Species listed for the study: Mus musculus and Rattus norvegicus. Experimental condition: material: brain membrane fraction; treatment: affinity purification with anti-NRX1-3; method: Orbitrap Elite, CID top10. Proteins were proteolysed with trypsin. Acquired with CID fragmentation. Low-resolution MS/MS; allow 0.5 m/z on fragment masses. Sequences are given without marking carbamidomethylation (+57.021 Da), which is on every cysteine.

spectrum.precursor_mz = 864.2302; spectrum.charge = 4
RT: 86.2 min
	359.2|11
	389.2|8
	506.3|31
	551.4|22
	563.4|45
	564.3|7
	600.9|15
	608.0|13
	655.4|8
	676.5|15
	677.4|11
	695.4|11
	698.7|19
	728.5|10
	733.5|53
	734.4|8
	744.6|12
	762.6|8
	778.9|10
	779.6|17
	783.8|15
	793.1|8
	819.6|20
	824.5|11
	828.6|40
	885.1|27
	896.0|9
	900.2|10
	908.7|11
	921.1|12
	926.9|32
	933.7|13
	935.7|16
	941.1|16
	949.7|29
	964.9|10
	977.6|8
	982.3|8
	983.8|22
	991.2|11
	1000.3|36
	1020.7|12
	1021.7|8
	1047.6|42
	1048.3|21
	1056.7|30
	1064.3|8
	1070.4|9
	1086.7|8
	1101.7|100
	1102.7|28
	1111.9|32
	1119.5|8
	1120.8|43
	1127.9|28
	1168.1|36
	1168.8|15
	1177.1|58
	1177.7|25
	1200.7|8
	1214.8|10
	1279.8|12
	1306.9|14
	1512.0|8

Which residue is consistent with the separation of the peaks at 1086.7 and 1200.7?
The residue matching the gap of 114.0 is asparagine (N), residue mass 114.0.

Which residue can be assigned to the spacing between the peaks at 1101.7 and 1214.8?
Difference 113.1, in line with leucine or isoleucine (L/I) (residue mass 113.1).

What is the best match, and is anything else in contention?
HIFPVTFPFNPSSLALETIQIPASLGLGFIAR (confidence 99%)

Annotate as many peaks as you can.
1101.7 is y11, 1177.1 is b21++, 733.5 is y7, 563.4 is y5, 1120.8 is b20++, 1047.6 is b19-H2O++, 828.6 is y8-H2O or b15++, 1168.1 is b21-H2O++, 1000.3 is b18++, 1111.9 is b20-H2O++, 506.3 is y4, 1056.7 is b19++, 949.7 is b17++, 1127.9 is y22++, 1102.7 is y11 M+1, 885.1 is b16++, 551.4 is y11++, 935.7 is y18++, 676.5 is y6, 600.9 is b10++, 1306.9 is y25++, 608.0 is y12++, 933.7 is y9, 1279.8 is b11-H2O, 991.2 is b18-H2O++, 695.4 is b6, 359.2 is y3, 824.5 is b7-H2O, 728.5 is y14++, 1214.8 is y12, 900.2 is y17++, 793.1 is b14++, 1200.7 is b10, 734.4 is y7 M+1, 1086.7 is b9, 564.3 is y5 M+1

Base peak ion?
The m/z 1101.7 peak is y11, meaning the last 11 residues (PASLGLGFIAR), charge 1+.